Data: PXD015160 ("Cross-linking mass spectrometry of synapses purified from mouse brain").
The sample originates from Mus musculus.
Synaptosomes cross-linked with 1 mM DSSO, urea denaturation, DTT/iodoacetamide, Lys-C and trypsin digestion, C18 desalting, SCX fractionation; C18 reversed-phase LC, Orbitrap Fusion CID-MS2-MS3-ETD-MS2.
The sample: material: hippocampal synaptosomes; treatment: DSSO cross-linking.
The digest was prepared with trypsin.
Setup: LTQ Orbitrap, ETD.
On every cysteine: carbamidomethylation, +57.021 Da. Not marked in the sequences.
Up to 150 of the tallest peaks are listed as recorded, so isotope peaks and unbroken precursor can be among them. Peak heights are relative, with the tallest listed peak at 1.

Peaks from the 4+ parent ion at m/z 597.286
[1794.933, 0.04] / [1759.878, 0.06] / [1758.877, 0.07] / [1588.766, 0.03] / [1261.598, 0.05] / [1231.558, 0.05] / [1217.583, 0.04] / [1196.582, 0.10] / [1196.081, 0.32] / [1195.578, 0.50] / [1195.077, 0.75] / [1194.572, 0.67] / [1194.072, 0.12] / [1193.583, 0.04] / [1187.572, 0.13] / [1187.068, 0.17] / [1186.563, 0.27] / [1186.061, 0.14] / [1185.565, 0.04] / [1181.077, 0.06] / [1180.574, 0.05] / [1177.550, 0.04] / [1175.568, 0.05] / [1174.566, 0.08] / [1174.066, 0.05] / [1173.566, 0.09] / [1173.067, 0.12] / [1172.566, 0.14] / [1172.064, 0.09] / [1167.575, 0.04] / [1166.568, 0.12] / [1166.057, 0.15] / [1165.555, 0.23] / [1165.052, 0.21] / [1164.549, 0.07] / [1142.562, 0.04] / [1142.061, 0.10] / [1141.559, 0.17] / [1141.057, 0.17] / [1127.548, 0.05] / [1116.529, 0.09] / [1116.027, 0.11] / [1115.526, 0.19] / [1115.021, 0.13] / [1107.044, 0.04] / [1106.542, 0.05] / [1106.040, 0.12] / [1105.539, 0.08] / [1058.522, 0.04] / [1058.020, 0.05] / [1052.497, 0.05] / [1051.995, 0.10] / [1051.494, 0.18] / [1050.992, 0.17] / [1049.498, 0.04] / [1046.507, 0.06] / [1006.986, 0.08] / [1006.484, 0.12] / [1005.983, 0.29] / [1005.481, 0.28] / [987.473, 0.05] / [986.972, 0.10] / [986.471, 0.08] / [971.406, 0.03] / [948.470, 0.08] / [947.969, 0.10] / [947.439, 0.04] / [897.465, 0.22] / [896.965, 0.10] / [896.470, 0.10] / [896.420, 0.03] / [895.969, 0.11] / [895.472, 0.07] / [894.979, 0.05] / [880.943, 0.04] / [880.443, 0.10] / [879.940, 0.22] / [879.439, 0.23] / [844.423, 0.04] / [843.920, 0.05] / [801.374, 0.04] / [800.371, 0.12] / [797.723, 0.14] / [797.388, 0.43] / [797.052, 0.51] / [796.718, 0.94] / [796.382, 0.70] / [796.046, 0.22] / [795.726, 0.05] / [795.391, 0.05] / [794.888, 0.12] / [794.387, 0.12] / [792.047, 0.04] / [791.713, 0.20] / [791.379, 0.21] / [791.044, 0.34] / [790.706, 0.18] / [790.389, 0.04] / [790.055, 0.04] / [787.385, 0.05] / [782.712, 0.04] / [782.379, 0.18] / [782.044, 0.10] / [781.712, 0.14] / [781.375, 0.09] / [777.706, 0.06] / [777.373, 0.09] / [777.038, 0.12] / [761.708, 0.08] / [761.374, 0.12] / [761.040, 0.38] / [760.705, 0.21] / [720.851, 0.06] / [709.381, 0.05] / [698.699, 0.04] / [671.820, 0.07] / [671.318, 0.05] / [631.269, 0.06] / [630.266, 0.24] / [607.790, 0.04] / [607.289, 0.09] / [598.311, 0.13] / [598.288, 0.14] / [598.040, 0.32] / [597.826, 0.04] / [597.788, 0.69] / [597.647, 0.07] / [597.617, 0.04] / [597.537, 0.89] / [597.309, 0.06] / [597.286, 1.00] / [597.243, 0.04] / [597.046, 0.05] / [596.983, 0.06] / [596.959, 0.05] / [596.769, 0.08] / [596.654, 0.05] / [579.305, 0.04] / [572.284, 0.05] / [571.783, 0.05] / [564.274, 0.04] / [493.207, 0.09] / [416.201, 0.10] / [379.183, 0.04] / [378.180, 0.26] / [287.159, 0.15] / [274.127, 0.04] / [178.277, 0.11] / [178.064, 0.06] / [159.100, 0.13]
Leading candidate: CLSDHAVFVQSYYLDREAGR (high, 99%)
Formula: C104H156N30O33S; Calculated mass: 2385.1172 Da; Protein: Mothers against decapentaplegic homolog 4 (Smad4, P97471)
Fragment matches: 1142.562: y9, 159.100: z1, 287.159: z3, 416.201: z4, 607.289: z10 2+, 671.318: z11 2+, 720.851: z12 2+, 843.920: z14 2+, 879.439: z15 2+, 947.969: z16 2+, 1005.481: z17 2+, 1105.539: z19 2+, 178.064: c1, 378.180: c3, 493.207: c4, 630.266: c5, 800.371: c7, 947.439: c8, 1046.507: c9, 1261.598: c11, 986.471: c16 2+, 1050.992: c17 2+, 1115.021: c19 2+, 1127.548: z9+H, 1588.766: z13+H, 1758.877: z15+H, 1173.566: c10-H, 597.286: precursor 4+, 796.046: precursor 3+, 379.183: c3 M+1, 597.537: precursor 4+ M+1, 597.788: precursor 4+ M+2, 598.040: precursor 4+ M+3, 607.790: z10 2+ M+1, 631.269: c5 M+1, 671.820: z11 2+ M+1, 801.374: c7 M+1, 844.423: z14 2+ M+1, 879.940: z15 2+ M+1, 880.443: z15 2+ M+2, 880.943: z15 2+ M+3, 948.470: z16 2+ M+1, 986.972: c16 2+ M+1, 987.473: c16 2+ M+2, 1005.983: z17 2+ M+1, 1006.484: z17 2+ M+2, 1006.986: z17 2+ M+3, 1051.494: c17 2+ M+1, 1051.995: c17 2+ M+2, 1052.497: c17 2+ M+3, 1106.040: z19 2+ M+1, 1106.542: z19 2+ M+2, 1107.044: z19 2+ M+3, 1115.526: c19 2+ M+1, 1116.027: c19 2+ M+2, 1116.529: c19 2+ M+3, 1174.566: c10-H M+1, 1175.568: c10-H M+2, 1759.878: z15+H M+1